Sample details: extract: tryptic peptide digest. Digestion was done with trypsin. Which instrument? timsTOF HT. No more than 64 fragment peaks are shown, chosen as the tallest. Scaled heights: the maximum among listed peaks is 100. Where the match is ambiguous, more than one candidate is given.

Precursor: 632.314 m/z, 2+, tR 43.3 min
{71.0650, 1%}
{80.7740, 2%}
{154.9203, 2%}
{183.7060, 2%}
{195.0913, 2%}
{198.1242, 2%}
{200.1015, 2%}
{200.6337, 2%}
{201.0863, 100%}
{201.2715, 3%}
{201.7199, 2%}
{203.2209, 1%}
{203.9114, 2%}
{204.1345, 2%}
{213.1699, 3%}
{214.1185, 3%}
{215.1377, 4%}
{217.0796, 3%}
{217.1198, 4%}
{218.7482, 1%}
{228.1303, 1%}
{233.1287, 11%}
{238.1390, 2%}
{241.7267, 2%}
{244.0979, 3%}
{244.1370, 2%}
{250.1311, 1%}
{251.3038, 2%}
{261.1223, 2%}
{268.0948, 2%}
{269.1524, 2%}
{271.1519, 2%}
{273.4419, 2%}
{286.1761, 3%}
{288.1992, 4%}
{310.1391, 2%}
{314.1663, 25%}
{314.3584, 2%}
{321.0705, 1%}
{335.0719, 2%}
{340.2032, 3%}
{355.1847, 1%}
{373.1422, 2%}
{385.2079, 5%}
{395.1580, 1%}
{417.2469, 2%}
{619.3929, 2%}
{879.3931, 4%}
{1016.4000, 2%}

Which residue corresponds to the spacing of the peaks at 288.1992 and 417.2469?
The step is 129.0477; glutamate (E) has residue mass 129.0426 and matches it.

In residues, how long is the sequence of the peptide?
Residue count: 11.

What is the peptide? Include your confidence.
1. AQ[+0.9840]LAPYSDELR - 0.90

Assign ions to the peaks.
mz,ion
201.0863,b(2)
233.1287,int(PY-CO)
261.1223,int(PY)
286.1761,a(3)
288.1992,y(2)
314.1663,b(3)
385.2079,b(4)
417.2469,y(3)

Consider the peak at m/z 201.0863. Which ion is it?
m/z 201.0863 is b(2): the first 2 residues (AQ), charge 1+.

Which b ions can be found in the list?
b2, b3 and b4.

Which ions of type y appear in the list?
y2 and y3.

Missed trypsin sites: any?
No.